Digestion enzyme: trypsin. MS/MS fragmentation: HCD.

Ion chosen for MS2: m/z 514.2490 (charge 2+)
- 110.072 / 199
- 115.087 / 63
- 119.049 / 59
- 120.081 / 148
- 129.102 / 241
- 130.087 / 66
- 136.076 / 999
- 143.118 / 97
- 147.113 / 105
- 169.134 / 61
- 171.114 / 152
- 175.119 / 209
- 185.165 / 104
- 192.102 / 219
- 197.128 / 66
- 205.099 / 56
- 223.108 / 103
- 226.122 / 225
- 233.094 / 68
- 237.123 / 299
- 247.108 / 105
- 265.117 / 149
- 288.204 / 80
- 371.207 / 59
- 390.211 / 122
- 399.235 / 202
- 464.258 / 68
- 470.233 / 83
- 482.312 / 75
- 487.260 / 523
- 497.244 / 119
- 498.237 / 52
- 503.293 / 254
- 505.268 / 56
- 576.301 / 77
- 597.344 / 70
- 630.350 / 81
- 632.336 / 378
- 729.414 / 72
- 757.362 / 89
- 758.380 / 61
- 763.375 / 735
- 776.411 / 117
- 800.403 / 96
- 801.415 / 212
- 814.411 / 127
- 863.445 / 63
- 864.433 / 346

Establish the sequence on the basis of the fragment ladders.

Precursor m/z 514.2490 at 2+ works out to 1026.483 Da neutral mass.

y series | from C-terminus | start H2O + H+ (19.018):
y1 175.119: +156.101 = R
y3 390.211: +215.092 = perhaps N + T, or Q + S (order unknown)
y4 503.293: +113.082 = L/I
y5 632.336: +129.043 = E
y6 763.375: +131.039 = M
y7 864.433: +101.058 = T
Remainder from the last y ion to MH+: 163.06 = Y

From these steps alone: YTMEL<215.092>R. Each L may be isoleucine.

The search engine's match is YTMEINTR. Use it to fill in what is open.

NT accounts for the 215.092 gap (calc. 215.091).
The peptide's calculated mass is 1026.480 Da.

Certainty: near certain, 99%
Fragment ions:
m/z 136.076: imm. Y
m/z 175.119: y1
m/z 205.099: internal TM-CO
m/z 233.094: internal TM
m/z 237.123: a2
m/z 247.108: b2-H2O
m/z 265.117: b2
m/z 390.211: y3
m/z 503.293: y4
m/z 632.336: y5
m/z 763.375: y6
m/z 864.433: y7